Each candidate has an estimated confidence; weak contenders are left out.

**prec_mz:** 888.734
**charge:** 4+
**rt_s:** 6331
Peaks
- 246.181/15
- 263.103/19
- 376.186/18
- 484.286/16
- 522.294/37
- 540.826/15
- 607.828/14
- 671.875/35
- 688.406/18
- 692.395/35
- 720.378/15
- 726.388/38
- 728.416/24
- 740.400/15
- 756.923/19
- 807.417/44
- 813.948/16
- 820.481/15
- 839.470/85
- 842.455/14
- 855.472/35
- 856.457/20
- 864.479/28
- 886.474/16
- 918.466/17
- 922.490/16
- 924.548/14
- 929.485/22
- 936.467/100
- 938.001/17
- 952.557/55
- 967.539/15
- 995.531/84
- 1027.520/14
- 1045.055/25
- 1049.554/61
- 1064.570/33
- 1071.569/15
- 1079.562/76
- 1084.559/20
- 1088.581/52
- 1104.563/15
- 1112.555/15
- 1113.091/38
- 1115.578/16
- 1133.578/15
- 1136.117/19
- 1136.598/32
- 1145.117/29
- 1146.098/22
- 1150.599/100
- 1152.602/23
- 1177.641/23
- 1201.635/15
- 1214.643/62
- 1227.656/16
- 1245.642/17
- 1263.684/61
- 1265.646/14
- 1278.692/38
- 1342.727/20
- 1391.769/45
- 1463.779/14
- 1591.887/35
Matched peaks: [(246.181, "y2"), (522.294, "y4"), (692.395, "y6"), (807.417, "y7"), (936.467, "y8"), (1049.554, "y9"), (1150.599, "y10"), (1263.684, "y11"), (1463.779, "y13"), (484.286, "b9^2"), (540.826, "b10^2"), (1342.727, "b12"), (671.875, "b12^2"), (728.416, "b13^2"), (756.923, "b14^2"), (813.948, "b16^2"), (864.479, "b17^2"), (938.001, "b18^2"), (995.531, "b19^2"), (1045.055, "b20^2"), (1088.581, "b21^2"), (1145.117, "b22^2"), (1201.635, "b23^2"), (918.466, "y8-H2O"), (1133.578, "y10-NH3"), (855.472, "b17-H2O^2"), (929.485, "b18-NH3^2"), (1079.562, "b21-H2O^2"), (1136.117, "b22-H2O^2"), (1136.598, "b22-NH3^2"), (263.103, "internal FD"), (376.186, "internal IFD")]
Peptide candidates:
1. KVGAERNVLIFDLGGGTFDVSILTIEDGIFEVK, 0.99
Bonds covered: 19 of 32; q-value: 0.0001; Protein: Heat shock cognate 71 kDa protein (Hspa8, P63017); Organism: Mus musculus; Observed mass: 3550.907 Da; Stretches of unproven order: K1-L9, F11-D12, G28-I29, F30-E31, V32-K33

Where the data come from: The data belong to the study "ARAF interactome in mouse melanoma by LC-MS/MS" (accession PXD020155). Species of origin: Mus musculus. Experimental condition: strain: NRAS-mutated mouse melanoma cells; material: cultured melanoma cells; medium: HAM F-12 with 10% fetal bovine serum; extract: anti-ARAF immunoprecipitation, on-bead tryptic digest. Proteolytic enzyme: trypsin. Instrument: Q Exactive HF-X; fragmentation: HCD.